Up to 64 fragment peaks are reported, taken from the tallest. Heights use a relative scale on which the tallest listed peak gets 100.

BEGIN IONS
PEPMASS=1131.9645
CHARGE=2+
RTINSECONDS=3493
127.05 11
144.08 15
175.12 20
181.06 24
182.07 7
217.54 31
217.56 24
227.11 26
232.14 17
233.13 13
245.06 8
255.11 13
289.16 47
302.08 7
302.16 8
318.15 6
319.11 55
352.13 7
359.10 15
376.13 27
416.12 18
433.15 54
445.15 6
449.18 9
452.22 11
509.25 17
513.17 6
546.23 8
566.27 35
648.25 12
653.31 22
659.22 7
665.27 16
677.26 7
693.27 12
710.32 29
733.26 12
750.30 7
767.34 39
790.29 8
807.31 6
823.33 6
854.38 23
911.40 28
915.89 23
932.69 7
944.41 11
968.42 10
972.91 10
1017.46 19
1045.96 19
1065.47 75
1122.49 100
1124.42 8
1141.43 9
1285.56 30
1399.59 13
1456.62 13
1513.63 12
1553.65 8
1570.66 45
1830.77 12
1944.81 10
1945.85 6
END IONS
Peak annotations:
175.12 y1 +R
232.14 y2 +G
289.16 y3 +G
452.22 y4 +Y
509.25 y5 +G
566.27 y6 +G
653.31 y7 +S
710.32 y8 +G
767.34 y9 +G
854.38 y10 +S
911.40 y11 +G
968.42 y12 +G
1065.47 y13 +P
1122.49 y14 +G
1285.56 y15 +Y
1399.59 y16 +N
1456.62 y17 +G
1513.63 y18 +G
1570.66 y19 +G
1830.77 y21 +PY
915.89 y21++
944.41 y22++ +G
1944.81 y23 +G
972.91 y23++
319.11 b2 +(+57.02)-NM(+15.99)
376.13 b3 +G
433.15 b4 +G
693.27 b6 +PY
807.31 b8 +GG
1141.43 b11 +GNY
1553.65 y19-NH3
255.11 b2-CH4SO
302.08 b2-NH3
359.10 b3-NH3
416.12 b4-NH3
513.17 b5-NH3
733.26 b7-NH3
790.29 b8-NH3
1124.42 b11-NH3
144.08 a1
665.27 a6
318.15 GPY internal
546.23 PYGGGN internal
Interpretation: (+57.02)-NM(+15.99)GGPYGGGNYGPGGSGGSGGYGGR
Chance of being right: 30%
Precursor neutral mass: 2261.914 Da

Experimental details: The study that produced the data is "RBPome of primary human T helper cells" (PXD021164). The biological source of the sample is Homo sapiens. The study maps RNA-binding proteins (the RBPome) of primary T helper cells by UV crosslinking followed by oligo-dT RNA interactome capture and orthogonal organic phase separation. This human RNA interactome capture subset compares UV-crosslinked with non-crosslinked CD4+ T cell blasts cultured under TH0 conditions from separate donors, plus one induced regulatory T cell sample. The sample: material: CD4+ T helper cells (TH0 culture); treatment: UV crosslinking; extract: oligo-dT RNA interactome capture eluate, RNase treated. Proteins were subjected to digestion with trypsin. Mass spectrometer: Q Exactive HF. Fragmentation method: HCD.